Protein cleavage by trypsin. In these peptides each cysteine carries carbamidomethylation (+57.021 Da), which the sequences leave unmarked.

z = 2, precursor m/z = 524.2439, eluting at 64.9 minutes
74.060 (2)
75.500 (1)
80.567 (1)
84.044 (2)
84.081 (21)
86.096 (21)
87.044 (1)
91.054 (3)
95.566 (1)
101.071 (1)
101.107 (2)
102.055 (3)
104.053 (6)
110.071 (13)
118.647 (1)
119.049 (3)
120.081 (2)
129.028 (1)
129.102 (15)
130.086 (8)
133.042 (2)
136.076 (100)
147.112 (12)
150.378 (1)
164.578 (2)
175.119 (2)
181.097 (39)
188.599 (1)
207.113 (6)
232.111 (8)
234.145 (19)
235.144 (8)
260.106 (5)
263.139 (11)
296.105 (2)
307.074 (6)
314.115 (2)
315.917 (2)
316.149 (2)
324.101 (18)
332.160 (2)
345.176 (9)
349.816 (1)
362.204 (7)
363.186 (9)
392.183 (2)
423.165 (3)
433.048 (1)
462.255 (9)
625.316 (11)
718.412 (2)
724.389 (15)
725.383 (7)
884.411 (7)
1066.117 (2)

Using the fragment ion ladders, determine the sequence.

With a charge of 2+, the precursor at m/z 524.2439 amounts to 1046.473 Da as a neutral molecule.

y-ion ladder, read starting at the C-terminus, from H2O plus a proton (19.018):
y1 147.112: +128.094 = K
y2 234.145: +87.033 = S
y3 363.186: +129.041 = E
y4 462.255: +99.069 = V
y5 625.316: +163.061 = Y
y6 724.389: +99.073 = V
y7 884.411: +160.022 = C(+57.02)
Gap from the last y ion to MH+: 163.07 = Y

b series read N-terminus first; origin at a proton (1.007):
b2 324.101: +323.094 = tentatively C(+57.02) + Y, order unknown
b3 423.165: +99.064 = V

So the match is YCVYVESK, and its mass works out to 1046.474 Da.

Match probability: 99%
Labelled peaks: 84.044 (Imm-E-H2O); 84.081 (Imm-K-NH3); 101.107 (Imm-K); 102.055 (Imm-E); 129.102 (y1-H2O); 130.086 (y1-NH3); 133.042 (Imm-C(cam)); 136.076 (Imm-Y); 147.112 (y1); 232.111 (internal-CV-CO); 234.145 (y2); 235.144 (internal-VY-CO); 260.106 (internal-CV); 263.139 (internal-VY); 296.105 (a2); 316.149 (internal-VES); 324.101 (b2); 345.176 (y3-H2O); 362.204 (internal-VYV); 363.186 (y3); 392.183 (internal-YVE); 423.165 (b3); 462.255 (y4); 625.316 (y5); 724.389 (y6); 884.411 (y7)